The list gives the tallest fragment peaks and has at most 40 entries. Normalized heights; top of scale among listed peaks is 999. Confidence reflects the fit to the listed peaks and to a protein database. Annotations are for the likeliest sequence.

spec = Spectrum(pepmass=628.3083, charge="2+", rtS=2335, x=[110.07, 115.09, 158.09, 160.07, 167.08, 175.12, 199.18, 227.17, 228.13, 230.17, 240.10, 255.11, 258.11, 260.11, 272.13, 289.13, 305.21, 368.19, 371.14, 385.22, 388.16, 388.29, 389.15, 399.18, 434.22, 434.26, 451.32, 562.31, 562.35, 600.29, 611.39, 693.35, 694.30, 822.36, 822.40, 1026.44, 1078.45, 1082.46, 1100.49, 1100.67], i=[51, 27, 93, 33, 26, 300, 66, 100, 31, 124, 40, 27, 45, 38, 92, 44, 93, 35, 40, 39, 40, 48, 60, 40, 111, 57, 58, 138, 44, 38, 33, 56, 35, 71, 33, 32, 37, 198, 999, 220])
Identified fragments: 175.12 [y1 +R]; 434.22 [y3 +QM]; 694.30 [y5 +ME]; 822.36 [y6 +Q]; 434.26 [b1 +[TMTpro]-E]; 562.31 [b2 +Q]; 693.35 [b3 +M]; 822.40 [b4 +E]; 158.09 [y1-17]; 289.13 [y2-17]; 371.14 [int(QME-18)]; 389.15 [int(QME)]; 305.21 [tag ion]
Best candidate: [TMTpro]-EQMEQMR - near certain
PTMs: a TMTpro tag on the N-terminus | Monoisotopic mass: 1254.6021 Da | Error: -0.1 ppm | Matched intensity: 31% | Backbone bonds with an ion: 5 of 6 | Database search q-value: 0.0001 | Organism: Mus musculus

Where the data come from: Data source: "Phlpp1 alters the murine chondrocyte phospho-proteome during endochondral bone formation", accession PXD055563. The material is from Mus musculus. Sample details: material: chondrocytes; extract: total protein (unenriched); fraction: 12. Protease for the digest: trypsin. Acquired on Orbitrap Fusion Lumos.